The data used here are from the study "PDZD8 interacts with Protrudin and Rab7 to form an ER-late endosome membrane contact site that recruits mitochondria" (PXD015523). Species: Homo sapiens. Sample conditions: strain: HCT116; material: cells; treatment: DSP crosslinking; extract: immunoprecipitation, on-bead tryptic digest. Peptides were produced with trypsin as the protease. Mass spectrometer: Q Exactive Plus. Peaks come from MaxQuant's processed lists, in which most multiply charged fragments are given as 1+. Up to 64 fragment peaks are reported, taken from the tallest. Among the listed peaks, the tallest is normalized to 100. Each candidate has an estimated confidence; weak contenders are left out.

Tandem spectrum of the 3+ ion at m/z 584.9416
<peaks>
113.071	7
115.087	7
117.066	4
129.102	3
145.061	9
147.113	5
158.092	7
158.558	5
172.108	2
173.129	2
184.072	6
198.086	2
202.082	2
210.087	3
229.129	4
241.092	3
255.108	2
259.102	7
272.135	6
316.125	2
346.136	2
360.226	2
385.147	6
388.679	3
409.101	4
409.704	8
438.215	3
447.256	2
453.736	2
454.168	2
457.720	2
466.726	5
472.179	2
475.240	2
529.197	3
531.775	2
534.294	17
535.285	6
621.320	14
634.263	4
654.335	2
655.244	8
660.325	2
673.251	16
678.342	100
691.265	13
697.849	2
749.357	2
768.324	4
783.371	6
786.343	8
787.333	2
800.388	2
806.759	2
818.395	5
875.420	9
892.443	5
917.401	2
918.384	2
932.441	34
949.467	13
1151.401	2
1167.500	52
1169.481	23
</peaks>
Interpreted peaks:
117.066,a2
129.102,y1-H2O
145.061,b2
147.113,y1
466.726,y8-NH3++
475.240,y8++
531.775,y9++
634.263,b7
673.251,b8-H2O
691.265,b8
786.343,b9-H2O
932.441,y8-NH3
949.467,y8
Leading candidate: GSEAM[Oxidation]AAGLC[Carbamidomethyl]AGQC[Carbamidomethyl]ILK 90%
Chemical formula: C70H121N21O25S3
Calculated monoisotopic mass: 1751.8005 Da
Precursor mass error: +1.4 ppm
Intensity explained: 24%
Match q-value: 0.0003
Protein: Phosphatidylinositol 3,4,5-trisphosphate-dependent Rac exchanger 1 protein (PREX1, Q8TCU6)
Location: 737-753